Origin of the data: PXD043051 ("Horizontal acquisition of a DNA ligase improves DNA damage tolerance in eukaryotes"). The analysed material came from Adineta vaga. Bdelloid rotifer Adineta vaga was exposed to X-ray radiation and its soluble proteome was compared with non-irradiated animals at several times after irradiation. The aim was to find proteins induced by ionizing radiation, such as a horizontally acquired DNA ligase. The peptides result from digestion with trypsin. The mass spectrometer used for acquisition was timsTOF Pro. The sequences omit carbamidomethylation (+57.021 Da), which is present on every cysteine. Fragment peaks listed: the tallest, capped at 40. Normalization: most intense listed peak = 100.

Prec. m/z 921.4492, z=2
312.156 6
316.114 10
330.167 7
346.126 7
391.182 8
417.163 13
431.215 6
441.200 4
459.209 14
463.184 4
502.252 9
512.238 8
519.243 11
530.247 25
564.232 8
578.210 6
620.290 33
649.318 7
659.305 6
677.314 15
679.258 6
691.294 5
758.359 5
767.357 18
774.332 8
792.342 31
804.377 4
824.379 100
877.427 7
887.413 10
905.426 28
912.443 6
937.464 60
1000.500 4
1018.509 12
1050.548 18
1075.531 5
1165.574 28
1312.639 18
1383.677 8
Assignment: LTDEAFDILGFTQDEK
Probability: 99%
Error: +5.8 ppm | Matched intensity: 94% | Bonds covered: 11 of 15 | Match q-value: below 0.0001 | Residues the ladder does not order: L1-D3, D14-K16
Assignments:
mz,ion
391.182,y3
519.243,y4
620.290,y5
767.357,y6
824.379,y7
937.464,y8
1050.548,y9
1165.574,y10
1312.639,y11
1383.677,y12
330.167,b3
459.209,b4
530.247,b5
677.314,b6
792.342,b7
905.426,b8
1018.509,b9
1075.531,b10
312.156,b3-H2O
441.200,b4-H2O
512.238,b5-H2O
659.305,b6-H2O
774.332,b7-H2O
887.413,b8-H2O
1000.500,b9-H2O
431.215,a4
502.252,a5
649.318,a6
877.427,a8
912.443,parent-H2O++
316.114,DEA internal
346.126,TDE internal
417.163,TDEA internal
463.184,DEAF internal